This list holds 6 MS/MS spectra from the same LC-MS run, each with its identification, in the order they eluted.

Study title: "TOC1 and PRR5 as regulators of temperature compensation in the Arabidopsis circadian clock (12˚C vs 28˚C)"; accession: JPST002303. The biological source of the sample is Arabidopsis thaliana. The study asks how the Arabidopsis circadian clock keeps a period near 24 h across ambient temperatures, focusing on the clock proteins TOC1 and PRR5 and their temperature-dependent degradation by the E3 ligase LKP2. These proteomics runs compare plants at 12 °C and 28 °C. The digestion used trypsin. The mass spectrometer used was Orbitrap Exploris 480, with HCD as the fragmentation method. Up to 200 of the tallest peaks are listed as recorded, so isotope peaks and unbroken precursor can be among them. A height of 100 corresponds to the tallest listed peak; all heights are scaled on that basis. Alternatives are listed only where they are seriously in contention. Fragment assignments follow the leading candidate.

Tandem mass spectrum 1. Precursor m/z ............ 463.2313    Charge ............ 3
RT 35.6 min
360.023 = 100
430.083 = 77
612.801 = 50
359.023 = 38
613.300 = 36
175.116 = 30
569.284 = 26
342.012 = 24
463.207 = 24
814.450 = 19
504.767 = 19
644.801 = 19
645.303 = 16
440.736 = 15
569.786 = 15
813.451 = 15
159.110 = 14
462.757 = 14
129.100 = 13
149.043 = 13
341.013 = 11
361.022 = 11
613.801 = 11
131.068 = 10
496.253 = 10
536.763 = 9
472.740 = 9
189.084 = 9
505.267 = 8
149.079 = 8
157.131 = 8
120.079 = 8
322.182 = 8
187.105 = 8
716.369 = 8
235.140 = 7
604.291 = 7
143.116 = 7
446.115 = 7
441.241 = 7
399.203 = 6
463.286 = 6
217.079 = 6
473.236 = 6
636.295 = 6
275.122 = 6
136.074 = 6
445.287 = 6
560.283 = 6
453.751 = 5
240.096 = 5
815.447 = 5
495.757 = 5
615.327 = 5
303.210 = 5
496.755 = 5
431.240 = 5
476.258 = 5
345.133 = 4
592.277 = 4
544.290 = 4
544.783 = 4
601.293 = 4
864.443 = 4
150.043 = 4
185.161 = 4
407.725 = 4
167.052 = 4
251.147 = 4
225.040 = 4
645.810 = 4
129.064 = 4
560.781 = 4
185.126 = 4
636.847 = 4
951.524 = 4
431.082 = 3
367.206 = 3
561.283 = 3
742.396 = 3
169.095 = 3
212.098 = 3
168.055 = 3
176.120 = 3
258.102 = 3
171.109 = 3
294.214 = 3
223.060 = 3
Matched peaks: 120.079 (imm(F)), 159.110 (a2+), 169.095 (b2-H2O+), 175.116 (y1+), 176.120 (y1+ M+1), 187.105 (b2+), 367.206 (y6-CH4SO++), 399.203 (y6++), 440.736 (y7-CH4SO++), 441.241 (y7-CH4SO++ M+1), 472.740 (y7++), 504.767 (y8-CH4SO++), 505.267 (y8-CH4SO++ M+1), 536.763 (y8++), 569.284 (y9-CH4SO++), 569.786 (y9-CH4SO++ M+1), 592.277 (y9-H2O++), 601.293 (y9++), 612.801 (y10-CH4SO++), 613.300 (y10-CH4SO++ M+1), 613.801 (y10-CH4SO++ M+2), 636.295 (y10-NH3++), 644.801 (y10++), 645.303 (y10++ M+1), 645.810 (y10++ M+2)
Proposed peptide: VSEQFTAM(+15.99)FRR
Probability correct: 0.99
Modified residues: oxidation on M8 | Calculated monoisotopic mass: 1386.6714 Da | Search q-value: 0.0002

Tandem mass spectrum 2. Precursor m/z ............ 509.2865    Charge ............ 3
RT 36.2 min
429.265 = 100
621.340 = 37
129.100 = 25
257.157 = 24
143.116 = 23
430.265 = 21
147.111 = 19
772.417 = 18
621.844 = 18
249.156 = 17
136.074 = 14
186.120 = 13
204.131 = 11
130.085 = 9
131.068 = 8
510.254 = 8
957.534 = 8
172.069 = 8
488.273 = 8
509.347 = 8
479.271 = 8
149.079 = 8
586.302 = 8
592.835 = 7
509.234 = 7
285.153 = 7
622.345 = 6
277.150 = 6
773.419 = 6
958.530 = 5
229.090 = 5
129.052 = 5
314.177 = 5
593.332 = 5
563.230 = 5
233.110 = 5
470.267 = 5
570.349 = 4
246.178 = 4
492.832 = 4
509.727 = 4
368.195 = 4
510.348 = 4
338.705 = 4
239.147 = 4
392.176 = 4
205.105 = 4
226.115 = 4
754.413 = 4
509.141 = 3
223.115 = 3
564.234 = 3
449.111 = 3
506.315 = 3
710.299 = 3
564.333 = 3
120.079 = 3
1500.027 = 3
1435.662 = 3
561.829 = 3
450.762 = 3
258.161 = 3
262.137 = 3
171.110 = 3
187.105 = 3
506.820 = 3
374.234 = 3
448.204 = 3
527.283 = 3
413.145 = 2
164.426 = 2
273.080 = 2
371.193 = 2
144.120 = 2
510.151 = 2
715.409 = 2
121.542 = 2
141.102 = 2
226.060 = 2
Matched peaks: 129.100 (y1-H2O+), 130.085 (y1-NH3+), 147.111 (y1+), 172.069 (b3+), 186.120 (y2-H2O+), 187.105 (y2-NH3+), 204.131 (y2+), 257.157 (a4+), 258.161 (a4+ M+1), 285.153 (b4+), 374.234 (y4+), 450.762 (y11++), 479.271 (y12++), 488.273 (y6+), 564.333 (y14++), 592.835 (y15++), 593.332 (y15++ M+1), 621.340 (y16++), 621.844 (y16++ M+1), 622.345 (y16++ M+2), 715.409 (y9+), 754.413 (b10+), 772.417 (y10+), 773.419 (y10+ M+1), 957.534 (y12+), 958.530 (y12+ M+1)
Proposed peptide: GGGIGGGIGKGGGIGGGIGK
Probability correct: 0.99
Modified residues: none | Calculated monoisotopic mass: 1524.8372 Da | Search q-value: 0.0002

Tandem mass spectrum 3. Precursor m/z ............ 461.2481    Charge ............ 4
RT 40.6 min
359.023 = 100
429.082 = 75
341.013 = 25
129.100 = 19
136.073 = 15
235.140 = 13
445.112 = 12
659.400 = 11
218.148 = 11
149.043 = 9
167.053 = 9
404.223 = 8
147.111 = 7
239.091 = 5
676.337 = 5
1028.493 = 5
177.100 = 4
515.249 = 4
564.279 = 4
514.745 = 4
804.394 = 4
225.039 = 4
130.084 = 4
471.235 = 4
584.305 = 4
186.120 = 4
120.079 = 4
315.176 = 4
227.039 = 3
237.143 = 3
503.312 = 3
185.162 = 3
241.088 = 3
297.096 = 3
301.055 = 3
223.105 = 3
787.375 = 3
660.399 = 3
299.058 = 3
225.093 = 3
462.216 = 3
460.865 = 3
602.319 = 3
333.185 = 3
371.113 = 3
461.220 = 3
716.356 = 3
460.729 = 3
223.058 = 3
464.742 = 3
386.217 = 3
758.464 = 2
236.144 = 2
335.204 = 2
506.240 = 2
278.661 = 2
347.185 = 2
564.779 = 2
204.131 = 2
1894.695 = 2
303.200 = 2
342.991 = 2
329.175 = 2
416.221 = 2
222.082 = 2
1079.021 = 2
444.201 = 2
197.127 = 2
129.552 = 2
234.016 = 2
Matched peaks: 120.079 (b3-H2O++), 129.100 (y1-H2O+), 130.084 (y1-NH3+), 147.111 (y1+), 218.148 (y2+), 329.175 (y3-H2O+), 347.185 (y3+), 386.217 (b4-H2O+), 404.223 (b4+), 471.235 (y8++), 506.240 (y9-NH3++), 514.745 (y9++), 515.249 (y9++ M+1), 564.279 (y10++), 564.779 (y10++ M+1), 584.305 (b6-H2O+), 602.319 (b6+), 676.337 (y6+), 787.375 (y7-NH3+), 804.394 (y7+), 1028.493 (y9+)
Proposed peptide: AGKFPTLVSHQESLEAK
Probability correct: 0.90
Modified residues: none | Calculated monoisotopic mass: 1840.9683 Da | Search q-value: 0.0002

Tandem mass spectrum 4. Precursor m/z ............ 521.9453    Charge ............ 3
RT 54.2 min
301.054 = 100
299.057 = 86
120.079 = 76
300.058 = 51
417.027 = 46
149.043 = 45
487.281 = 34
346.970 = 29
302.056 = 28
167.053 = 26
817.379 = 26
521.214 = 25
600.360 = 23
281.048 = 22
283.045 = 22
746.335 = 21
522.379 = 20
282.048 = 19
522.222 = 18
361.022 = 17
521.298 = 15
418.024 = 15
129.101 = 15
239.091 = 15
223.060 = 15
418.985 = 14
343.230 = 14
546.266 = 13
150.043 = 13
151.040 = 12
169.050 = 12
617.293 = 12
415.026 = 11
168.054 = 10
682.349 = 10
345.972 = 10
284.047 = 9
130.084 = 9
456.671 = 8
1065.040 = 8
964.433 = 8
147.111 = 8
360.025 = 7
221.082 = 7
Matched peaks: 120.079 (imm(F)), 129.101 (y1-H2O+), 130.084 (y1-NH3+), 147.111 (y1+), 343.230 (y3+), 487.281 (y5+), 546.266 (b4+), 600.360 (y6+), 617.293 (b5+), 746.335 (b6+), 817.379 (b7+), 964.433 (b8+)
Proposed peptide: M(+15.99)REIAEAFLGSPVK
Probability correct: 0.90
Modified residues: oxidation on M1 | Calculated monoisotopic mass: 1562.8127 Da | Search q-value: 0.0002

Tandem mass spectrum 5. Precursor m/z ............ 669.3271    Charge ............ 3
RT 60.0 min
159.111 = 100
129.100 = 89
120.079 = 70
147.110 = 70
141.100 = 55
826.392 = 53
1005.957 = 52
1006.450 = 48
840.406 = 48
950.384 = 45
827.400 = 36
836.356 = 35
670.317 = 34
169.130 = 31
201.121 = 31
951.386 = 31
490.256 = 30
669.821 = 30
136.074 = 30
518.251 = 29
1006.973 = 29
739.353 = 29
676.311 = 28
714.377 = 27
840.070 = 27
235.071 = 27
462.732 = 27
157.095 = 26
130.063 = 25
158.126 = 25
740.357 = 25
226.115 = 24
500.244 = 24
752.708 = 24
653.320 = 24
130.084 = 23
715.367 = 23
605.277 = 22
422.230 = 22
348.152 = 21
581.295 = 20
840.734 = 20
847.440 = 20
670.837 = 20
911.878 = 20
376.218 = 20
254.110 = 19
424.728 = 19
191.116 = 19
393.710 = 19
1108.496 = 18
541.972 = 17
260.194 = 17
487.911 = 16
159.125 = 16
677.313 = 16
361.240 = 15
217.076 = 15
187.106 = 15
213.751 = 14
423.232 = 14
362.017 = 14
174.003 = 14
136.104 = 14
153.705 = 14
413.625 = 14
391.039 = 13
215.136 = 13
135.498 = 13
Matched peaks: 129.100 (y1-H2O+), 130.084 (y1-NH3+), 147.110 (y1+), 201.121 (y2-NH3+), 235.071 (b2+), 348.152 (b3+), 376.218 (y4+), 490.256 (y5+), 500.244 (b5-H2O+), 518.251 (b5+), 605.277 (y6+), 676.311 (y7+), 677.313 (y7+ M+1), 714.377 (b7+), 836.356 (y8+), 950.384 (y9+), 951.386 (y9+ M+1)
Proposed peptide: M(+15.99)SLGLPVAATVNC(+57.02)ADNTGAK
Probability correct: 0.90
Modified residues: oxidation on M1 and carbamidomethylation on C13 | Calculated monoisotopic mass: 2004.9609 Da | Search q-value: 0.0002

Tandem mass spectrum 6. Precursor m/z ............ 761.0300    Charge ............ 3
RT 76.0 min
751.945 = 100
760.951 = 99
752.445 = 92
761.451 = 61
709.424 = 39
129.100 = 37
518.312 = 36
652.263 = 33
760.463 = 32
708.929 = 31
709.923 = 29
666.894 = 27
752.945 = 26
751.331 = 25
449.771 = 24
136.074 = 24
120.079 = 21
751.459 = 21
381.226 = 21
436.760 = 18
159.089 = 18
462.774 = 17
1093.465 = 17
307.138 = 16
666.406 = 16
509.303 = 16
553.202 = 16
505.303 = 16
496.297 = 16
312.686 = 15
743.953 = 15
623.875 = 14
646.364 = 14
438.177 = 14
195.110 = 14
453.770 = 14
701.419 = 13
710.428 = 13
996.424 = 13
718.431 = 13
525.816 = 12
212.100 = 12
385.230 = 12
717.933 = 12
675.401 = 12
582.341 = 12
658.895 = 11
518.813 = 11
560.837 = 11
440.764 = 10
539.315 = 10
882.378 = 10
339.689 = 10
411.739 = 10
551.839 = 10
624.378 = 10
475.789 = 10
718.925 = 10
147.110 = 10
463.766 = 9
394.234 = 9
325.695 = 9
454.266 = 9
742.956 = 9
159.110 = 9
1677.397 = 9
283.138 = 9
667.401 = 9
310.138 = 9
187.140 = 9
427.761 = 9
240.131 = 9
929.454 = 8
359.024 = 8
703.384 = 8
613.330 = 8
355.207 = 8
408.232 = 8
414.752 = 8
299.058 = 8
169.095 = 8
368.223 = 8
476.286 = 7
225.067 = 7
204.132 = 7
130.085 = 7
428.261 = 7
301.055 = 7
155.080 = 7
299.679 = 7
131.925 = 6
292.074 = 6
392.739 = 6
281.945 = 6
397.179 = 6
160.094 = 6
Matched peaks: 120.079 (imm(F)), 129.100 (y1-H2O+), 130.085 (y1-NH3+), 147.110 (y1+), 159.089 (imm(W)), 160.094 (imm(W) M+1), 307.138 (y2+), 438.177 (y3+), 553.202 (y4+), 646.364 (b5+), 652.263 (y5+), 703.384 (b6+), 751.331 (y6+), 882.378 (y7+), 996.424 (y8+), 1093.465 (y9+)
Proposed peptide: KIWAFGPETTGPNMVVDMC(+57.02)K
Probability correct: 0.90
Modified residues: carbamidomethylation on C19 | Calculated monoisotopic mass: 2280.0741 Da | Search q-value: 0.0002